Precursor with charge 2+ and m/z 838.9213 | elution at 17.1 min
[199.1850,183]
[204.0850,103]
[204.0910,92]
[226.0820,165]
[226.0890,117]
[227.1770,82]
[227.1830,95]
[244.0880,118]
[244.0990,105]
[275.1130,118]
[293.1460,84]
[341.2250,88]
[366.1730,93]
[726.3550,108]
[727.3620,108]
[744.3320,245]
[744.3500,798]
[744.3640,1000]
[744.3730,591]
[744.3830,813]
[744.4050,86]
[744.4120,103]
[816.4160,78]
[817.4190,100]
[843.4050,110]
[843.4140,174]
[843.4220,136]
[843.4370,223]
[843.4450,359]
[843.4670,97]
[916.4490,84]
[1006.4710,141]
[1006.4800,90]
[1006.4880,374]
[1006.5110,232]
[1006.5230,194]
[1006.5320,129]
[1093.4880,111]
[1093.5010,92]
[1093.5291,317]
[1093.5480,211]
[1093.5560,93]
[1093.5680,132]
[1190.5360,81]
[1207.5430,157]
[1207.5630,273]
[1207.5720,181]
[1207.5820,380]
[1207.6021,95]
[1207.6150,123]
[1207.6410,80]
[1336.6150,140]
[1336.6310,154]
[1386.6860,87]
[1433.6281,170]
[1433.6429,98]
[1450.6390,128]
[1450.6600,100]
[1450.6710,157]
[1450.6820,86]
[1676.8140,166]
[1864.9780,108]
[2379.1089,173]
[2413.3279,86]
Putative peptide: LLNENSYVPREAGSQ (very high)
Mods: none
Chemical formula: C71H113N21O26
Precursor mass error: +6.8 ppm
Precursor neutral mass: 1675.828 Da
Residues the ladder does not order: P9-A12, G13-Q15
Identified fragments: 199.1850 = a2 | 227.1770 = b2 | 341.2250 = b3 | 726.3550 = y7-H2O | 744.3640 = y7 | 843.4370 = y8 | 916.4490 = b8-NH3 | 1006.4880 = y9 | 1093.5291 = y10 | 1190.5360 = y11-NH3 | 1207.5720 = y11 | 1336.6150 = y12 | 1386.6860 = b12 | 1433.6281 = y13-NH3 | 1450.6600 = y13 | 1676.8140 = prec

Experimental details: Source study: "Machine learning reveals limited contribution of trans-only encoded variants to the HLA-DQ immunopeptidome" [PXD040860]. Organism of origin: Homo sapiens. Conditions of this sample: run type: fraction series; strain: IHW09100; material: HLA-homozygous B lymphoblastoid cells; medium: RPMI with 15% fetal bovine serum and sodium pyruvate; extract: HLA-DQ-bound peptides (SPVL3 antibody affinity eluate); fraction: RP-HPLC fraction 19. No protease was used to prepare these peptides. Instrument: TripleTOF 5600.